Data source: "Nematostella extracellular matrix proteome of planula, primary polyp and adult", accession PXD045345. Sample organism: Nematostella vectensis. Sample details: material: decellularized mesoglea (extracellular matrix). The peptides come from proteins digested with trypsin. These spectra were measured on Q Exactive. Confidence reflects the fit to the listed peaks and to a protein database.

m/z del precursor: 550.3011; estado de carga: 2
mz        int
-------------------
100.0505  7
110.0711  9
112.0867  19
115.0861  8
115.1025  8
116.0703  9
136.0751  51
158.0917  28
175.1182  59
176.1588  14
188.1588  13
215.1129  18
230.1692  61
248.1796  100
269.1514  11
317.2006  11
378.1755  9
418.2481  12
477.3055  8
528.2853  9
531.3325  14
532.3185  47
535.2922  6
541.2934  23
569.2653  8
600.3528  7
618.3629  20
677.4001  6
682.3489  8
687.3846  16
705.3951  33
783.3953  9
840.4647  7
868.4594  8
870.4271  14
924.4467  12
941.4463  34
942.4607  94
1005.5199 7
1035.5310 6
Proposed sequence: [+229.1629]-STLSSYGR
P(correct): 99%
Modified residues: a TMT 6/10/11-plex tag on the N-terminus; Formula: C44[13C]4H79N12[15N]O16; Precursor error: +0.4 ppm; Explained intensity: 50%; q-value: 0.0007
Peak assignments:
m/z 230.1692: cleaved tag
m/z 175.1182: y1
m/z 136.0751: imm(Y)
m/z 705.3951: b5
m/z 158.0917: y1-NH3
m/z 541.2934: prec-H2O++
m/z 618.3629: b4
m/z 112.0867: imm(R-NH3)
m/z 215.1129: y2-NH3
m/z 687.3846: b5-H2O
m/z 531.3325: b3
m/z 418.2481: b2
m/z 317.2006: b1
m/z 783.3953: y7
m/z 378.1755: y3-NH3
m/z 682.3489: y6
m/z 569.2653: y5
m/z 868.4594: b6
m/z 600.3528: b4-H2O
m/z 840.4647: a6
m/z 677.4001: a5